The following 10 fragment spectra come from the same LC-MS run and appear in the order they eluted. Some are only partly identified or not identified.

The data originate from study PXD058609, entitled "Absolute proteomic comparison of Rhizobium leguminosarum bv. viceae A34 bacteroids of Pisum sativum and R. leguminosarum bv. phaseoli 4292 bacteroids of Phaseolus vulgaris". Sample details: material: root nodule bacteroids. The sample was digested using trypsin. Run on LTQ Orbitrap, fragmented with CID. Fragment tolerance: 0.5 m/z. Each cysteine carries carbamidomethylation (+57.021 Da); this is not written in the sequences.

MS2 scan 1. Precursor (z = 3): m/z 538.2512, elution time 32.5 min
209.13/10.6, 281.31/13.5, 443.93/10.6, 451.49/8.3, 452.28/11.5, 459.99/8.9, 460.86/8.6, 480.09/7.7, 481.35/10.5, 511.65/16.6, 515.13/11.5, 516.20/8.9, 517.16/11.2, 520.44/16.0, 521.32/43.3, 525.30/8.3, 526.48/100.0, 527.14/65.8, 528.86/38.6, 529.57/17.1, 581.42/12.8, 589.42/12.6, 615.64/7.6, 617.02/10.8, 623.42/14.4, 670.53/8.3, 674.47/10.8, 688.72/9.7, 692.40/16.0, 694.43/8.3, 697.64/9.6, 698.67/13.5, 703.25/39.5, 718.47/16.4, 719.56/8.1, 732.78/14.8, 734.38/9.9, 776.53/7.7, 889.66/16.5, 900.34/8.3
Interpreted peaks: -
Peptide: unidentified

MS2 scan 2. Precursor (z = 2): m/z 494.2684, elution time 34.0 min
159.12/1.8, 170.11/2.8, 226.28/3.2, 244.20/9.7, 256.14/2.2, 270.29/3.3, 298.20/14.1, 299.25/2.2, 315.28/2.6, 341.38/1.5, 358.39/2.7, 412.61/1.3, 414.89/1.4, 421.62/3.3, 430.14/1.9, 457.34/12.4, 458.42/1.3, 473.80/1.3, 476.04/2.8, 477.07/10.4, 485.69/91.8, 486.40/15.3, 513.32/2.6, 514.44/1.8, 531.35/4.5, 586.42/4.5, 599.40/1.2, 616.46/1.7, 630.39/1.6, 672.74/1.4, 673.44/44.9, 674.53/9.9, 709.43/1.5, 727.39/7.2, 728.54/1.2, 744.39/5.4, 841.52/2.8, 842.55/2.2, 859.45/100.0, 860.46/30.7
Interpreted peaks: 226.28 (y2-H2O), 244.20 (y2), 298.20 (b2-NH3), 315.28 (b2), 358.39 (y3), 457.34 (y4), 458.42 (y4 iso1), 485.69 (precursor-H2O(2+)), 513.32 (b4-H2O), 531.35 (b4), 586.42 (y5), 630.39 (b5), 673.44 (y6), 674.53 (y6 iso1), 727.39 (b6-NH3), 728.54 (b6-NH3 iso1), 744.39 (b6), 859.45 (y7), 860.46 (y7 iso1)
Peptide: KWSEVNPK
Probability correct: 99%
Mods: none
Elemental formula: C45H70N12O13
Precursor mass error: +3.8 ppm
Share of listed intensity explained: 85%
Cleavages seen: 6 of 7

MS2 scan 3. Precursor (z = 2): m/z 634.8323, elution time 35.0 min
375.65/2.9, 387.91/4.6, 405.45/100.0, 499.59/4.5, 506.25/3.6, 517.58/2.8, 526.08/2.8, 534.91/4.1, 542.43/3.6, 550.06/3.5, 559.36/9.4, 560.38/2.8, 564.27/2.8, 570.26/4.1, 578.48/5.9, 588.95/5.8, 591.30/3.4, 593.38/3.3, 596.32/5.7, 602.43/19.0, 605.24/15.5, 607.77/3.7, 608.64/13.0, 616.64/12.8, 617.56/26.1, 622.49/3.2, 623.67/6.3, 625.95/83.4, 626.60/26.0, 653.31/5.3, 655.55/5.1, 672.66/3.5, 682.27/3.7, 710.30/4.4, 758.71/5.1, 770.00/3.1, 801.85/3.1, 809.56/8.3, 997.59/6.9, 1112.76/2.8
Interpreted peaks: 405.45 (y6(2+)), 534.91 (y9(2+)), 542.43 (y4-NH3), 559.36 (y4), 560.38 (y4 iso1), 578.48 (y10(2+)), 625.95 (precursor-H2O(2+)), 655.55 (y5-NH3), 710.30 (b7), 809.56 (y6), 997.59 (b9)
Peptide: LSGSDHIMRPR
Probability correct: 90%
Mods: none
Elemental formula: C52H89N19O16S
Precursor mass error: +3.6 ppm
Share of listed intensity explained: 54%
Cleavages seen: 5 of 10

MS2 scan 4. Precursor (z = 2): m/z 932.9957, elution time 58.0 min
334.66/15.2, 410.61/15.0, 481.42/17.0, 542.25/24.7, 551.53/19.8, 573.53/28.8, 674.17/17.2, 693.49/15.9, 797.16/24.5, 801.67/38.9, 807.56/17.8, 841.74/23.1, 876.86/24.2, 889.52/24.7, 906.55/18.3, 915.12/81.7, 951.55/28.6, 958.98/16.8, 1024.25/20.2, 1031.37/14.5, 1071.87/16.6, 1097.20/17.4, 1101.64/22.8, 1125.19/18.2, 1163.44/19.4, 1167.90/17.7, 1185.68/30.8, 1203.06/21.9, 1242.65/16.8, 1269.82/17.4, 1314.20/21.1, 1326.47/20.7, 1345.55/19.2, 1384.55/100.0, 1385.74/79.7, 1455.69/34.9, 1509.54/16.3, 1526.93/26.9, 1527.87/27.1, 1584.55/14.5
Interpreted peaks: 481.42 (b6), 551.53 (y10(2+)), 573.53 (y5), 801.67 (y7), 915.12 (y8), 1101.64 (y10), 1163.44 (b13), 1345.55 (b15-H2O), 1384.55 (y13), 1385.74 (y13 iso1), 1455.69 (y14), 1526.93 (y15), 1527.87 (y15 iso1)
Peptide: APAVAAPADSVNVEALNQK
Probability correct: 90%
Mods: none
Elemental formula: C80H133N23O28
Precursor mass error: +4.2 ppm
Share of listed intensity explained: 49%
Cleavages seen: 8 of 18

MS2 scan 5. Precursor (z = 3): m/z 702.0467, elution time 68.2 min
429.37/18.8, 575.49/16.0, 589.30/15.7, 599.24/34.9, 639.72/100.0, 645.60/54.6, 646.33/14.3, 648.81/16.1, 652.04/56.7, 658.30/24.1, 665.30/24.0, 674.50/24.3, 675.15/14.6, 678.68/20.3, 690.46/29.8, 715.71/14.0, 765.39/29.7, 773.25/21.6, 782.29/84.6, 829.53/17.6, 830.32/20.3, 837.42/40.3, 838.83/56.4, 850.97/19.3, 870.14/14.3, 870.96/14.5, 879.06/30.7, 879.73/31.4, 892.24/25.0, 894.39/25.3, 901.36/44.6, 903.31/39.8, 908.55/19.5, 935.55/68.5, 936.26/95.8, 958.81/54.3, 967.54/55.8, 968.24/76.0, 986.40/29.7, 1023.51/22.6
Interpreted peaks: -
Peptide: unknown

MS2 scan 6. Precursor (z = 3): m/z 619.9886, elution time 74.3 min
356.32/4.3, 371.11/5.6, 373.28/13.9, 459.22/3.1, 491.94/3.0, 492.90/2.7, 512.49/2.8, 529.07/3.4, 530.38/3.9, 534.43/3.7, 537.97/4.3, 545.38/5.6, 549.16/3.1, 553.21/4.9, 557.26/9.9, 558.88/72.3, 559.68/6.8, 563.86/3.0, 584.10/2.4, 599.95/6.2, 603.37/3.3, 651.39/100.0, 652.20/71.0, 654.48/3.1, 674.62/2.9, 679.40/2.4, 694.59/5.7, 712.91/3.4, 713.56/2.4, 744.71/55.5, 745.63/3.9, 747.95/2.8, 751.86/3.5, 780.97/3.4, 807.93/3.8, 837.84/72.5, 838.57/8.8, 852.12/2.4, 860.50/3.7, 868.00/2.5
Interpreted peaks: 371.11 (b3), 459.22 (y8(2+)), 545.38 (y10(2+)), 557.26 (b4), 558.88 (y14(3+)), 603.37 (y5), 651.39 (y12(2+)), 654.48 (b5), 744.71 (y13(2+)), 837.84 (y14(2+))
Peptide: AIWWPDGDTGRVVMVR
Probability correct: 90%
Mods: none
Elemental formula: C84H128N24O22S
Precursor mass error: +4.5 ppm
Share of listed intensity explained: 63%
Cleavages seen: 7 of 15

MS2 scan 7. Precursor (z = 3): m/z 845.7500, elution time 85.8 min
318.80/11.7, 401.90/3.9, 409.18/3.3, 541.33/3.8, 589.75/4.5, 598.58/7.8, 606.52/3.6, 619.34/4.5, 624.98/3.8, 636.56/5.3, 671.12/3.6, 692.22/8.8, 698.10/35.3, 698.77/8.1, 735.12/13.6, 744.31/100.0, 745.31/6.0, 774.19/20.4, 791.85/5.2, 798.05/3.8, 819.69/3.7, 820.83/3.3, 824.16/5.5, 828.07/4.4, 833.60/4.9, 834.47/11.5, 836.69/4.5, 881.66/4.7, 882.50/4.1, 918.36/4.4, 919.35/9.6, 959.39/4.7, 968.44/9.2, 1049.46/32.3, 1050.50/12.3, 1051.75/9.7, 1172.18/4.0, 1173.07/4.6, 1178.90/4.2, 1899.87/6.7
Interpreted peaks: 318.80 (y5(2+)), 409.18 (y3), 619.34 (y5-NH3), 636.56 (y5), 698.10 (y18(3+)), 735.12 (y13-H2O(2+)), 744.31 (y13(2+)), 774.19 (y20(3+)), 819.69 (b15(2+)), 918.36 (y16(2+)), 968.44 (y17(2+)), 1049.46 (b9), 1050.50 (b9 iso1), 1172.18 (b21-H2O(2+)), 1899.87 (b17)
Peptide: SEIDRVFSDFGSPSIFDRAFSR
Probability correct: 90%
Mods: none
Elemental formula: C113H167N31O36
Precursor mass error: +3.6 ppm
Share of listed intensity explained: 66%
Cleavages seen: 8 of 21

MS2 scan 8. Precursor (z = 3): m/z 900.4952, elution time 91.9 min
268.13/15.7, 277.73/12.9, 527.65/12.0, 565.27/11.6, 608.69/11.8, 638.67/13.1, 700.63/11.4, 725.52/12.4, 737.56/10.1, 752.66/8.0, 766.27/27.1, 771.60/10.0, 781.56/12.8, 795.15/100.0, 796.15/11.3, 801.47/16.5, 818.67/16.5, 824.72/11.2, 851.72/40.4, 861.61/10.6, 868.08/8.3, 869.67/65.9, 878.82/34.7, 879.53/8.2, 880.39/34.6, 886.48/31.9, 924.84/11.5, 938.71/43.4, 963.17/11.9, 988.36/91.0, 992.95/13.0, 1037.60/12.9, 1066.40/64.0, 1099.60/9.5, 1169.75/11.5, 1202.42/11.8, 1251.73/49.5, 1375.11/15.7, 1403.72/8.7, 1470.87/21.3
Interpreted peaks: 725.52 (b8), 766.27 (y14(2+)), 795.15 (y15(2+)), 801.47 (y24(3+)), 824.72 (b9), 851.72 (y16(2+)), 938.71 (y18(2+)), 988.36 (y19(2+)), 1037.60 (y20(2+)), 1066.40 (y21(2+)), 1099.60 (b23(2+))
Peptide: VVVTGLGVVSSIGNDAAEVTESLRQAK
Probability correct: 90%
Mods: none
Elemental formula: C115H199N33O41
Precursor mass error: +5.1 ppm
Share of listed intensity explained: 46%
Cleavages seen: 9 of 26

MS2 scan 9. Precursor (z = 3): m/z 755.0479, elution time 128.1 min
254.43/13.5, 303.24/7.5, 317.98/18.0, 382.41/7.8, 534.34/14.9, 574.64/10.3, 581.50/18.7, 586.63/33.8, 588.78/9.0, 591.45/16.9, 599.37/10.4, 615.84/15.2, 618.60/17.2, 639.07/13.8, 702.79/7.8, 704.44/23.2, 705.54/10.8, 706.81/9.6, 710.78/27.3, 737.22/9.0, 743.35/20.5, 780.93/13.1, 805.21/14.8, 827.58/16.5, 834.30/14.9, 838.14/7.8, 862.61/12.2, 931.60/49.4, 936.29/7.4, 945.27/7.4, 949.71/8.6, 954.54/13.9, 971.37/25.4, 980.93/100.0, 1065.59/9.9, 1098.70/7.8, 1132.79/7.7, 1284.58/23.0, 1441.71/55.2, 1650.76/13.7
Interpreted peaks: -
Peptide: unidentified

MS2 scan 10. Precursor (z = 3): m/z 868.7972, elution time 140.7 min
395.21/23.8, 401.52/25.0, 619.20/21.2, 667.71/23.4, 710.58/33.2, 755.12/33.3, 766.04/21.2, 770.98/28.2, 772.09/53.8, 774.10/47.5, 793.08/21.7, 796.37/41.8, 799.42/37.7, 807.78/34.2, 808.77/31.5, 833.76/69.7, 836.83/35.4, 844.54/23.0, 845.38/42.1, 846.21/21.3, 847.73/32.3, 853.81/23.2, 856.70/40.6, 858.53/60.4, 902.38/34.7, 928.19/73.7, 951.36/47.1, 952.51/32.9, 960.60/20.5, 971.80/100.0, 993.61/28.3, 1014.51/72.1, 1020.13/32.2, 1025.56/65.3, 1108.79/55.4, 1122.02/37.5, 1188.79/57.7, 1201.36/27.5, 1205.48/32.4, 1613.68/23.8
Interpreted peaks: -
Peptide: no confident match